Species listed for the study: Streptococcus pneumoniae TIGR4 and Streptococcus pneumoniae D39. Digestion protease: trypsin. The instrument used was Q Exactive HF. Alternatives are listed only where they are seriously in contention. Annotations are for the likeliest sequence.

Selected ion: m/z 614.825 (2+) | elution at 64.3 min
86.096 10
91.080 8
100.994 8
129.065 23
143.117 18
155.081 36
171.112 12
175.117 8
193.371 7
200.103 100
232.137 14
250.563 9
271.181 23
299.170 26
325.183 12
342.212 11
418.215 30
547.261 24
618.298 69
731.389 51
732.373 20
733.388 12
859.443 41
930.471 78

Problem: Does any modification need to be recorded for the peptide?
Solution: No, there is none to report.

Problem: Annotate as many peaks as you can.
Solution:
86.096: imm(L/I)
129.065: b2
143.117: int(AV-CO)
171.112: int(AV)
175.117: y1
200.103: b3
232.137: y2
299.170: b4
418.215: y3
547.261: y4
618.298: y5
731.389: y6
859.443: y7
930.471: y8

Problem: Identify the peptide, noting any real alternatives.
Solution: AGAVAQLAEWGR (0.99)

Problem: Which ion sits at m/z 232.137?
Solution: Identity of m/z 232.137: y2 - the last 2 residues (GR), charge 1+.